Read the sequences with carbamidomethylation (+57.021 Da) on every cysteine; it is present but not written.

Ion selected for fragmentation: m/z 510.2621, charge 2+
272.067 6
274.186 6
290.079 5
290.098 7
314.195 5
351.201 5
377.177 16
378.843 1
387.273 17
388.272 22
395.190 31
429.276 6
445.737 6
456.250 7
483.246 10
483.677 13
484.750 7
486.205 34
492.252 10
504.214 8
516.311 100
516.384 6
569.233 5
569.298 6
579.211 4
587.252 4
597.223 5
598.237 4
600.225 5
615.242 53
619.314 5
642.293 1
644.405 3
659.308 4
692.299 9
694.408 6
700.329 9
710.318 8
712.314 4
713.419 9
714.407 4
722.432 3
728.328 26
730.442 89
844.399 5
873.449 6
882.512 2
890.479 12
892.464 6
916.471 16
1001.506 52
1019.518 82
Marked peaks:
* 274.186 = y2
* 387.273 = y3
* 516.311 = y4
* 730.442 = y5
* 890.479 = y6
* 445.737 = y6(2+)
* 290.079 = b2
* 504.214 = b3
* 713.419 = y5-17
* 873.449 = y6-17
* 272.067 = b2-18
* 486.205 = b3-18
* 615.242 = b4-18
* 728.328 = b5-18
* 1019.518 = precursor
Possible identities:
- ECK(hib)EIVR (confidence 0.90)
PTMs: hydroxyisobutyrylation on K3 | Calculated monoisotopic mass: 1018.5117 Da | Precursor error: -2.0 ppm | Backbone bonds with an ion: 5 of 6 | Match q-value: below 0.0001 | Protein match: 14 kDa phosphohistidine phosphatase (Phpt1, Q9DAK9) | Residues: 38-44 | Taxon: Mus musculus | Measured neutral mass: 1018.510 Da

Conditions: The sample is from Mus musculus. The sample: material: kidney. Digestion protease: trypsin. Recorded on timsTOF Pro. The peak lists were processed by MaxQuant, which moves fragments of known charge to their 1+ m/z.